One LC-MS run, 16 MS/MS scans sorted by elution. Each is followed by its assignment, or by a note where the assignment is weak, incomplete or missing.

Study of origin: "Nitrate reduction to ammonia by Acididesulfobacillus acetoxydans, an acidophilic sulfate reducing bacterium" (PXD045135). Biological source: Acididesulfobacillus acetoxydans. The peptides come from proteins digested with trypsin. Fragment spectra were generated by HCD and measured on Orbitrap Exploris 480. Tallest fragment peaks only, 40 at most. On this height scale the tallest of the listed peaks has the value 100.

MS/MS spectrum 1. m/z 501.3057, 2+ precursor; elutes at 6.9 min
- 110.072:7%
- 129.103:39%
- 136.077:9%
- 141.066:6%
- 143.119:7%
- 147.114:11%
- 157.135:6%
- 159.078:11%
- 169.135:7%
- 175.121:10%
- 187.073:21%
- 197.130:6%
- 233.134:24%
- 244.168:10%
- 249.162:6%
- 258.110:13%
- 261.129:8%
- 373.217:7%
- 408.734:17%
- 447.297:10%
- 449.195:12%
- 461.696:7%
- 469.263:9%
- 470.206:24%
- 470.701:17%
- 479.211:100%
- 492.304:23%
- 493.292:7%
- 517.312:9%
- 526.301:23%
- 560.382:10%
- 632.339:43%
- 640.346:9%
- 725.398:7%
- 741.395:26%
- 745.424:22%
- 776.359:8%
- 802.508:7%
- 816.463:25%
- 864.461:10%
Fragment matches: y1+ +K 147.114 | y4+ +TAK 447.297 | y5+ +I 560.382 | y7+ +EL 802.508 | y1-H2O+ 129.103 | precursor-H2O++ 492.304
Best hit: QAELITAKK - 0.90

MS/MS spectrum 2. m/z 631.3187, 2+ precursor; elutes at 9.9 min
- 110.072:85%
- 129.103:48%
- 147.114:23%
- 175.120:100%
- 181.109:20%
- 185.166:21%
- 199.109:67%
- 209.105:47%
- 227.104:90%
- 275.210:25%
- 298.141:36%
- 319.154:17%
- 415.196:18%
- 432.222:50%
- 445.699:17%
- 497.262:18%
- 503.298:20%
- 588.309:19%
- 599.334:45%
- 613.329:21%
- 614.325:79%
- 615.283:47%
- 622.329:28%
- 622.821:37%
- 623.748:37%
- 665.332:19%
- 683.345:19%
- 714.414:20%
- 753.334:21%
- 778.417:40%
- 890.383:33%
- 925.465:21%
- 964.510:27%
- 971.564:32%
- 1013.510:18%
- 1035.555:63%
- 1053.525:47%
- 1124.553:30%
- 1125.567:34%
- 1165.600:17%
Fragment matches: y1+ +R 175.120 | y5+ 497.262 | y6+ +W 683.345 | y8+ +EL 925.465 | y9+ +Q 1053.525 | y10+ +A 1124.553 | b2+ +HA 209.105 | b3-H2O+ 319.154 | a2+ 181.109 | immonium H 110.072
Best hit: HAQELWHAGGR - 0.99

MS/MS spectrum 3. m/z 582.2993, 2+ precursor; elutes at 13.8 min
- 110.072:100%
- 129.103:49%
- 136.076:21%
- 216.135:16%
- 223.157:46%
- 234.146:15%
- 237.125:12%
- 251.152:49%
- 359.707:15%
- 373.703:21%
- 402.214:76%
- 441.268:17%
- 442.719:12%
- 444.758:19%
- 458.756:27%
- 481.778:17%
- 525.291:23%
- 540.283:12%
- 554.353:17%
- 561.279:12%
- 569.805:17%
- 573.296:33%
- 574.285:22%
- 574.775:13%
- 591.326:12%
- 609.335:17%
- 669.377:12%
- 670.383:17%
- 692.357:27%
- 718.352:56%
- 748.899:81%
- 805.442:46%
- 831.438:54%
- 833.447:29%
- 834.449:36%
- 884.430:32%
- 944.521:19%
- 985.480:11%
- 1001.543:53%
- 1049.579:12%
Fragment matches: y2+ +SK 234.146 | y1-H2O+ 129.103 | y2-H2O+ 216.135 | precursor-H2O++ 573.296 | immonium H 110.072 | immonium Y 136.076
Best hit: QPGSFYHLSK - 0.60; or something else - 0.40
Probably co-isolated: HLLGTSHGLLGNDREK (3+, m/z 582.98): b2+ 251.152 | b6+ 609.335 | y6+ 718.352 | y8+ 944.521 | y9+ 1001.543

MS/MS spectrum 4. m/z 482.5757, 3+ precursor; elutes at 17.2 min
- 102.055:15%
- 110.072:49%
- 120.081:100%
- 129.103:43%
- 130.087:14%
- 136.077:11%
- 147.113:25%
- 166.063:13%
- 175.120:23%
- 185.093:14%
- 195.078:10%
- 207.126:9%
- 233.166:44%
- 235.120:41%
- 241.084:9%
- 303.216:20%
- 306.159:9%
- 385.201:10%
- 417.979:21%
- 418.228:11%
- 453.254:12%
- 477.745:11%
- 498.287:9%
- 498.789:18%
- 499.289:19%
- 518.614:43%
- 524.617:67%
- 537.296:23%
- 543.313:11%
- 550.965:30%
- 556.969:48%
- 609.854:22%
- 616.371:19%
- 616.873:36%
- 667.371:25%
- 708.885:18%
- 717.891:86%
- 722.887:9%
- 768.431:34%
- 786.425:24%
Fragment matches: y1+ +K 147.113 | y6+ 768.431 | y7++ +H 453.254 | y9++ +PA 537.296 | y1-H2O+ 129.103 | y1-NH3+ 130.087 | b2-H2O+ 241.084 | a1+ 102.055 | internal PAH 306.159 | immonium H 110.072 | immonium F 120.081 | immonium Y 136.077
Best hit: EENPAHPIYTFK - 0.90

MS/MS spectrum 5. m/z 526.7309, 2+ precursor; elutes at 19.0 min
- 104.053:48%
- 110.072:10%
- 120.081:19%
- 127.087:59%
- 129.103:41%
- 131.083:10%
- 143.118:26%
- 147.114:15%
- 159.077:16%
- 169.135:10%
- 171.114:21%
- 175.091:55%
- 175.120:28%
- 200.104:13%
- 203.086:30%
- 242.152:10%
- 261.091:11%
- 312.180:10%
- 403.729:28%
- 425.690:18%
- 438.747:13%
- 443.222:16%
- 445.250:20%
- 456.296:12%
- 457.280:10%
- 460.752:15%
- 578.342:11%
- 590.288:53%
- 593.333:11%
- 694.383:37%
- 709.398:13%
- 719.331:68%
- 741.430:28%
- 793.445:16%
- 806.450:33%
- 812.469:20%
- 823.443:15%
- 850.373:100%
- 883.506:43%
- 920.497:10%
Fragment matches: y1+ +R 175.120 | y2+ +H 312.180 | y3+ +M 443.222 | y4+ +F 590.288 | y5+ +E 719.331 | y6+ +M 850.373 | y6++ 425.690 | b2+ +AM 203.086 | a2+ 175.091 | internal ME 261.091 | immonium M 104.053 | immonium H 110.072 | immonium F 120.081
Best hit: AMMEFMHR - 0.99
Probably co-isolated: AVAAGDILAPR (2+, m/z 527.31): b2+ 171.114 | b3+ 242.152 | y4+ 456.296 | y7+ 741.430 | y8+ 812.469 | y9+ 883.506

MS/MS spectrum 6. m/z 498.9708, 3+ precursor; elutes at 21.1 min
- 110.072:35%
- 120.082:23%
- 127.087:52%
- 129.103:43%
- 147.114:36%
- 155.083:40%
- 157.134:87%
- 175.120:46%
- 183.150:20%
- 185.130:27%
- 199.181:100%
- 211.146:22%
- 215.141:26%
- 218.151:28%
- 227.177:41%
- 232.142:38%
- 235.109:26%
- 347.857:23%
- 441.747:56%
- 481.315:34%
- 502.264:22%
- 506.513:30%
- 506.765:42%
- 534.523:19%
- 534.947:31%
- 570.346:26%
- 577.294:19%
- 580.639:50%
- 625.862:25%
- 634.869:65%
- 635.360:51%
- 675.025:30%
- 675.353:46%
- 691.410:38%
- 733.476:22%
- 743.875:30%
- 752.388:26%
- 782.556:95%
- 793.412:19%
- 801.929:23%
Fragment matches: y1+ +K 147.114 | y2+ +A 218.151 | y7+ 782.556 | y11++ 570.346 | y12++ +E 634.869 | y13++ +L 691.410 | b2+ +IL 227.177 | y1-H2O+ 129.103 | y12-H2O++ 625.862 | a2+ 199.181
Best hit: ILEDNGAPIKIIAK - 0.90

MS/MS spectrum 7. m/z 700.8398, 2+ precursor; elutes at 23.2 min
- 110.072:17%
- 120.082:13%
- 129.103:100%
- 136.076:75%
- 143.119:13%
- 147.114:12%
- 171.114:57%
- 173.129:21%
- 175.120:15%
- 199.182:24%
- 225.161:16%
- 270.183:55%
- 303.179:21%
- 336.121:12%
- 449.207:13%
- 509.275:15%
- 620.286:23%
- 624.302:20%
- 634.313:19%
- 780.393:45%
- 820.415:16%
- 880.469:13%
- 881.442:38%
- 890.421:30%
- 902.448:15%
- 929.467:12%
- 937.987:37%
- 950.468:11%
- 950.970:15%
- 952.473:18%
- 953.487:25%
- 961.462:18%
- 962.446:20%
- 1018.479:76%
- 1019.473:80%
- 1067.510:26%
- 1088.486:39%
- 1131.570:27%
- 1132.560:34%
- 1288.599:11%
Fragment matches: y1+ +K 147.114 | y4+ +FSQ 509.275 | y5+ +D 624.302 | y7+ +GV 780.393 | y8+ +T 881.442 | y9+ +A 952.473 | y10+ +D 1067.510 | b2+ +LG 171.114 | b4+ +YD 449.207 | y1-H2O+ 129.103 | a2+ 143.119 | internal GYD 336.121 | immonium F 120.082 | immonium Y 136.076
Best hit: LGYDATGVDFSQK - 0.99
Probably co-isolated: VAVLGAGNVAMDGAR (2+, m/z 700.87): y1+ 175.120 | b3+ 270.183 | y3+ 303.179 | y6+ 620.286 | y9+ 890.421 | y10+ 961.462 | y11+ 1018.479 | y12+ 1131.570

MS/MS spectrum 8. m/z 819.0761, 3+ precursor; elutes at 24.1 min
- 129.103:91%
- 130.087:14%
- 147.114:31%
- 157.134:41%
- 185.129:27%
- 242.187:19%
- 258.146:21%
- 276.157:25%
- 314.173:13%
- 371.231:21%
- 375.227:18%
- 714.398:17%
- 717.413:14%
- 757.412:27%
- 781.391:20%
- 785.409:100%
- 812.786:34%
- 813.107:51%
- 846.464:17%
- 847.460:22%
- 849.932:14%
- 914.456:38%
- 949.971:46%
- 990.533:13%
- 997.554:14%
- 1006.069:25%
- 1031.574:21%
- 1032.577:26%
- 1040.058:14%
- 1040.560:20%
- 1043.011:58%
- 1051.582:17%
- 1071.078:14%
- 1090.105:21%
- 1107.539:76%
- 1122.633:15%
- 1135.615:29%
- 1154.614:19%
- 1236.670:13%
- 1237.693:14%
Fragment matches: y13++ 785.409 | y14++ +E 849.932 | y15++ +E 914.456 | y16++ +A 949.971 | y17++ +W 1043.011 | y18++ +E 1107.539 | y19+++ +K 781.391 | b2+ +LK 242.187 | b3+ +E 371.231
Best hit: LKEWAEEPPERPQEAETFLR - 0.90
Probably co-isolated: ALEEPLRQIANNAGKEGSVVVEK (3+, m/z 817.78): y1+ 147.114 | b2+ 185.129 | y2+ 276.157 | b3+ 314.173 | y3+ 375.227 | y7+ 717.413 | y8+ 846.464 | y10+ 1031.574

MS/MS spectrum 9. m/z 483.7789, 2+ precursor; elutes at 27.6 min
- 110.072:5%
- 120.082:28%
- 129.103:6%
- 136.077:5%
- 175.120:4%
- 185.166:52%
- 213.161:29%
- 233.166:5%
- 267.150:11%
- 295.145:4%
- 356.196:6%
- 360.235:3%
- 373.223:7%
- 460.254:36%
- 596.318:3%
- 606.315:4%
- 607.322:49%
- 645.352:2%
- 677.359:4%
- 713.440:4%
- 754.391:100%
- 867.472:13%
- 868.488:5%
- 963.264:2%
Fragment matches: y1+ +R 175.120 | y3+ +PT 373.223 | y4+ +S 460.254 | y5+ +F 607.322 | y6+ +F 754.391 | y7+ +L 867.472 | b2+ +VL 213.161 | y3-NH3+ 356.196 | a2+ 185.166 | internal FF-CO 267.150 | internal FF 295.145 | immonium F 120.082
Best hit: VLFFSPTR - 0.99

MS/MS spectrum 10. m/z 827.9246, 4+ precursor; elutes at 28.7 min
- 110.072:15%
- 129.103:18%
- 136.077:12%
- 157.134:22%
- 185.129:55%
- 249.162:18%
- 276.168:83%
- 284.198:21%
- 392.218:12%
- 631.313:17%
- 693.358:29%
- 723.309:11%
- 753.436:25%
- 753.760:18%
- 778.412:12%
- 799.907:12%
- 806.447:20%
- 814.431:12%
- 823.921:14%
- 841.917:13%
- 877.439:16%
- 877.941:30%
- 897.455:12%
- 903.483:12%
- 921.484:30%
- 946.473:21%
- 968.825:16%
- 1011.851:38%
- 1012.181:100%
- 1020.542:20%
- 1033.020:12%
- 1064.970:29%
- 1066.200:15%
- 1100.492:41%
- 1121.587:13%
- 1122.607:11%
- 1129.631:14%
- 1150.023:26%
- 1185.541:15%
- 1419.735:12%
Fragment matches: y2+ +TR 276.168 | y14++ 841.917 | y15++ +A 877.439 | b13++ 778.412 | b26+++ 1011.851 | a2+ 249.162 | immonium H 110.072 | immonium Y 136.077 | y15++ iso1 877.941 | b26+++ iso1 1012.181
Best hit: LYETLLTREEAVHAEDLGQYYRVPADTR - 0.60; or something else - 0.40

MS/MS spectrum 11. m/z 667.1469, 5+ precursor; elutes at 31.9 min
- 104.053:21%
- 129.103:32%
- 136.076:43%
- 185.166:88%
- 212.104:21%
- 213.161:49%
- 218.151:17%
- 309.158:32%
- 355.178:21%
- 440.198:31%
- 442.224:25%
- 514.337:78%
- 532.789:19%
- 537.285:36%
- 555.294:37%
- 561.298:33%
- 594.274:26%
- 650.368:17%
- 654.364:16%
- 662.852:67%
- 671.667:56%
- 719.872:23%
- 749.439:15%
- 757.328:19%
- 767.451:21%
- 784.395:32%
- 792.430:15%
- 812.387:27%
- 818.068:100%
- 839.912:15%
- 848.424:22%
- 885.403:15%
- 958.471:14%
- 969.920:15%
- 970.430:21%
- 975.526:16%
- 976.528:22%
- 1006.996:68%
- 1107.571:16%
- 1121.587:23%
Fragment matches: y2+ +AK 218.151 | y5+ +PAK 514.337 | y7+ +YD 792.430 | y12++ 662.852 | y13++ +N 719.872 | y14++ +E 784.395 | y15++ +Q 848.424 | y17++ +GY 958.471 | y18++ +P 1006.996 | y18+++ 671.667 | y22+++ 818.068 | b2+ +IV 213.161 | b6+ 654.364 | b7+ +I 767.451 | y1-H2O+ 129.103 | y15-NH3++ 839.912 | b7-H2O+ 749.439 | a2+ 185.166 | internal PN 212.104 | internal PPN 309.158 | internal PAW 355.178 | internal PPNM 440.198 | internal PAWSI 555.294 | internal PPNMPG 594.274 | immonium M 104.053 | immonium Y 136.076
Best hit: IVPAWSILPPNMPGYQENPSGYKYDPAKAK - 0.90

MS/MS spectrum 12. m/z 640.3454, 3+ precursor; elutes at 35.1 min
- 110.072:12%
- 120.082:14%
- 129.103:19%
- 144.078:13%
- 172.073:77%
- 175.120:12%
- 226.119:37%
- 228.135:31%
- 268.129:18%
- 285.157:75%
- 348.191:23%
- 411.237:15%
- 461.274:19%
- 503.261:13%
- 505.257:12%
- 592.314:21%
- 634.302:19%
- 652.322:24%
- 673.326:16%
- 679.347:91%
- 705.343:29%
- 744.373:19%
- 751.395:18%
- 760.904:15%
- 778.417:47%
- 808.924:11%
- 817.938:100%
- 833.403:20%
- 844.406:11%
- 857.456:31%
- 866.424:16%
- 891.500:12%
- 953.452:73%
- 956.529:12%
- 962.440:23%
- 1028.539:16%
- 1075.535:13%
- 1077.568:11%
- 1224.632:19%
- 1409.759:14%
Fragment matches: y3+ +NSK 348.191 | y4+ +L 461.274 | y5+ +M 592.314 | y6+ +S 679.347 | y7+ +V 778.417 | y8+ +L 891.500 | y10+ +DA 1077.568 | y11+ +F 1224.632 | y13+ +GK 1409.759 | y15++ +PQ 817.938 | b2+ +NG 172.073 | b3+ +L 285.157 | y1-H2O+ 129.103 | y14-NH3++ 760.904 | y15-H2O++ 808.924 | b3-NH3+ 268.129 | a2+ 144.078 | internal PQ 226.119 | internal LN 228.135 | internal PQGK 411.237 | immonium F 120.082
Best hit: NGLPQGKFDALVSMLNSK - 0.99
Probably co-isolated: QGSNSAWLLEQAMQEAR (3+, m/z 640.31): y1+ 175.120 | y4+ 503.261 | y5+ 634.302 | y6+ 705.343 | y7+ 833.403 | y8+ 962.440

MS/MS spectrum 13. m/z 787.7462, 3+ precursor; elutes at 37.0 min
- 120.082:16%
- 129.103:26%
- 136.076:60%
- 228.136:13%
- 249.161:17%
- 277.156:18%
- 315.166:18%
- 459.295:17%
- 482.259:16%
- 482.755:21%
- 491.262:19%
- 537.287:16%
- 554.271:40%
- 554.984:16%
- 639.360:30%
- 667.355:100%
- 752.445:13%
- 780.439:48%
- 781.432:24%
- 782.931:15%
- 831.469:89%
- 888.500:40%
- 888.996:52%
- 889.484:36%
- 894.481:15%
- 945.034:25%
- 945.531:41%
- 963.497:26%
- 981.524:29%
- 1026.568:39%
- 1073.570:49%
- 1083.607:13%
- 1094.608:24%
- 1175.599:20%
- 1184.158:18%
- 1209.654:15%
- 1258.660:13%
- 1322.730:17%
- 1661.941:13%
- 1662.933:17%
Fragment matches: y7+ 889.484 | y9+ +PS 1073.570 | y9++ 537.287 | immonium F 120.082
Best hit: AKTQGELNFGELPSFVLEEPR - 0.60; or something else - 0.40
Probably co-isolated: GREPNIINSLYLNPLELEEHNLKLQAK (4+, m/z 787.19): y4+ 459.295 | b5+ 554.271 | b6+ 667.355 | b7+ 780.439 | b8+ 894.481 | y10+ 1209.654

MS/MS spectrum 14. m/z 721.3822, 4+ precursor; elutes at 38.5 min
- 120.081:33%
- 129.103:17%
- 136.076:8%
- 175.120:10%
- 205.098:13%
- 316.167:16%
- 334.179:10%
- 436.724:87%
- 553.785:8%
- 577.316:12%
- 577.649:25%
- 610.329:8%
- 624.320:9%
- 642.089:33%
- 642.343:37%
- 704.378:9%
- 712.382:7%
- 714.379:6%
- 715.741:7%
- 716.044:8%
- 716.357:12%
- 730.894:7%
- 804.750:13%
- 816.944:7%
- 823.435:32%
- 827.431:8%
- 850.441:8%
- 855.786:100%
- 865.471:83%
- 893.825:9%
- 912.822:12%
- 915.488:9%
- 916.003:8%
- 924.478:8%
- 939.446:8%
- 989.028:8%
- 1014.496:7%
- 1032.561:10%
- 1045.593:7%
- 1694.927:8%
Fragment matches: y1+ +R 175.120 | y6++ 436.724 | y9++ +LFD 624.320 | y13++ 823.435 | y15++ +SP 915.488 | y23+++ 855.786 | y23++++ 642.089 | b2+ +FG 205.098 | b15++ 712.382 | b13-H2O++ 610.329 | immonium F 120.081 | y23++++ iso1 642.343
Best hit: FGLPGGTLRPGSPADLVLFDPEWRER - 0.90

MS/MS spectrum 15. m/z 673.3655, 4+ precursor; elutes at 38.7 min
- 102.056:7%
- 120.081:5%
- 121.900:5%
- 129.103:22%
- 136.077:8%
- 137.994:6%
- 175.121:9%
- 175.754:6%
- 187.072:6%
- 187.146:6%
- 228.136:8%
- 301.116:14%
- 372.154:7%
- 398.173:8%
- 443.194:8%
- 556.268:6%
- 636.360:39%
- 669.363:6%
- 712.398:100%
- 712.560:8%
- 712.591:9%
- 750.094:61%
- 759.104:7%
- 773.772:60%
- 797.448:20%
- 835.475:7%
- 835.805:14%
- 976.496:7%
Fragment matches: y1+ +R 175.121 | y18+++ 636.360 | y20+++ +ID 712.398 | y21+++ +I 750.094 | y22+++ +A 773.772 | y23+++ +A 797.448 | y24+++ +N 835.475 | b2+ +GE 187.072 | b3+ +N 301.116 | b4+ +A 372.154 | b5+ +A 443.194 | b6+ +I 556.268 | b7+ +I 669.363 | immonium E 102.056 | y24+++ iso1 835.805
Best hit: GENAAIIDGNQPVDRVAAAIRAELAR - 0.90

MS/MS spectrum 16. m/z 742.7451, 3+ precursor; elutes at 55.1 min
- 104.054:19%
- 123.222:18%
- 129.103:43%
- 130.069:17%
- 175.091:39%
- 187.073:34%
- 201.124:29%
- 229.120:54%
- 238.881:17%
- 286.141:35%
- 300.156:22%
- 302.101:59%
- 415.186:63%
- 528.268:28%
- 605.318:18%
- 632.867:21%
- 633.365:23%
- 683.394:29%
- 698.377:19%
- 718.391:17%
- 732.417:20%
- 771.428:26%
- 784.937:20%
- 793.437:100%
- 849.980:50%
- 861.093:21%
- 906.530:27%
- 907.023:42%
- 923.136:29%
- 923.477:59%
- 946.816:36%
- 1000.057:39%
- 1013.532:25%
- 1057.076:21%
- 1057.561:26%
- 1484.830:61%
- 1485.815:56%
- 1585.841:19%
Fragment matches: y5+ 605.318 | y6+ +I 718.391 | y13+ 1484.830 | y14+ +T 1585.841 | y14++ 793.437 | y15++ +I 849.980 | y16++ +L 906.530 | y19++ +DGE 1057.076 | b2+ +ID 229.120 | b3+ +G 286.141 | b4+ +E 415.186 | b5+ +L 528.268 | y14-NH3++ 784.937 | a2+ 201.124 | internal GE 187.073 | internal GEL 300.156 | internal DGE 302.101 | immonium M 104.054
Best hit: IDGELITPGEILEKIREVMA - 0.90